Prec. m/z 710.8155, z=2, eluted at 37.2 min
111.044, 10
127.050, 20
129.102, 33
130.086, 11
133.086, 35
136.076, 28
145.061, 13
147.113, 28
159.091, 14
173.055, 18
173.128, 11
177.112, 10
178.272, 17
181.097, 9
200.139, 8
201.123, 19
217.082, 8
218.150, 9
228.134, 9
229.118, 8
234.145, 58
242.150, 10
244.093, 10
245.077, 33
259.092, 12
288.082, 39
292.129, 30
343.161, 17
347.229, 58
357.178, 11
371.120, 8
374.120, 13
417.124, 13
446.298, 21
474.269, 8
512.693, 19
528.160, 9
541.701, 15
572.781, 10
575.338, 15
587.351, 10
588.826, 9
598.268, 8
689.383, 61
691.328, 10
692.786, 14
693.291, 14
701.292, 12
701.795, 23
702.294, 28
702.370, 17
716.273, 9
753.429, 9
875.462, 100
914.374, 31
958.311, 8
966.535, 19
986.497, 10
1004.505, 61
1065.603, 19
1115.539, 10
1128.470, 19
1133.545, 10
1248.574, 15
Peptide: GDDEEWNEVLSK
Estimated confidence: 99%
Modifications: none
Molecular formula: C60H89N15O25
Precursor mass error: +0.7 ppm
Bonds covered: 10 of 11
Source protein: RNA cytidine acetyltransferase (Nat10, Q8K224)
Order taken from the database: G1-D2
Peaks accounted for: 875.462 (y7), 1004.505 (y8), 689.383 (y6), 234.145 (y2), 347.229 (y3), 288.082 (b3), 129.102 (y1-H2O), 245.077 (internal DE), 147.113 (y1), 446.298 (y4), 201.123 (internal LS), 173.055 (b2), 343.161 (internal NEV), 1248.574 (y10), 575.338 (y5), 159.091 (imm. W), 374.120 (internal DEE), 417.124 (b4), 145.061 (a2), 259.092 (internal EE), 173.128 (internal LS-CO), 130.086 (y1-NH3), 986.497 (y8-H2O), 1115.539 (y9-H2O), 1133.545 (y9), 244.093 (internal NE), 528.160 (b5-H2O), 229.118 (internal EV), 217.082 (internal DE-CO), 958.311 (b8-NH3)

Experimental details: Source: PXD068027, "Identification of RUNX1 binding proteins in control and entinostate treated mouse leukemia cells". Species sampled: Mus musculus. Sample conditions: strain: CM+ leukemia cells (Cbfb+/56M, Mx1-Cre+), mixed C57BL/6;129S background; material: leukemia cells, nuclear lysate; health: acute myeloid leukemia; treatment: vehicle (DMSO); time: 24 h; extract: anti-RUNX1 immunoprecipitation. Proteins were proteolysed with trypsin. Instrument: Orbitrap Fusion Lumos (fragmentation by HCD).